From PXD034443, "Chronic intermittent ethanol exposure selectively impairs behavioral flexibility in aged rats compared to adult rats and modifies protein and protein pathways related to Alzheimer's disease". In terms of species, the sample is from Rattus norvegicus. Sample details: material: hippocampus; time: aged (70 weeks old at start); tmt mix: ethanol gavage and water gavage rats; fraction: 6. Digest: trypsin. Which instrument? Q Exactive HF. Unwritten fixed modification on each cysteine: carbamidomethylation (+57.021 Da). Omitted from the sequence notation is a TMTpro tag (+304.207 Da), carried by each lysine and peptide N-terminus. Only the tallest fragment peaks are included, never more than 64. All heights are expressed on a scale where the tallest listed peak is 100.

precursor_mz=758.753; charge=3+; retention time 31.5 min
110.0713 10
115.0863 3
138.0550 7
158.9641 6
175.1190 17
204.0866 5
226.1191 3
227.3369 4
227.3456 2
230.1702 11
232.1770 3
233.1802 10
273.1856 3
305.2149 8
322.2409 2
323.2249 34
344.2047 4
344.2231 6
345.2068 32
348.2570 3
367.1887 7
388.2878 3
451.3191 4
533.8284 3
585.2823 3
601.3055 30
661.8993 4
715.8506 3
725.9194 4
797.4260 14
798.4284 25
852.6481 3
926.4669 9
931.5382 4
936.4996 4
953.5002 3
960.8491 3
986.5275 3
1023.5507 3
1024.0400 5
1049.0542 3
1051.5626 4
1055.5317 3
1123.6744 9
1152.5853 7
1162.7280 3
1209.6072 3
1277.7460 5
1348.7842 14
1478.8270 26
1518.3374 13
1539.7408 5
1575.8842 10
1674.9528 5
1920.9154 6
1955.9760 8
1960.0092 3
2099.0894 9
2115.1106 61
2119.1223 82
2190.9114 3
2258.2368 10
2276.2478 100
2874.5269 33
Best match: KGGGGTGPGAEPVPGASNR
Certainty: probable, 90%
Modifications: only the fixed ones
Formula: C84[13C]14H162N26[15N]4O31
Calculated mass: 2273.2373 Da
Bond coverage: 7 of 18
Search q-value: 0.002
Protein match: Protein unc-119 homolog A (Unc119, Q62885)
Position in protein: 5-23
Organism: Rattus norvegicus
Residues the ladder does not order: K1-T6, P8-G9, P12-V13, P14-N18
Fragment ions:
175.1190 → y(1) +R
601.3055 → y(6)
797.4260 → y(8) +PV
926.4669 → y(9) +E
533.8284 → b(6)++
1123.6744 → b(7) +G
1277.7460 → b(9) +PG
1348.7842 → b(10) +A
305.2149 → cleaved tag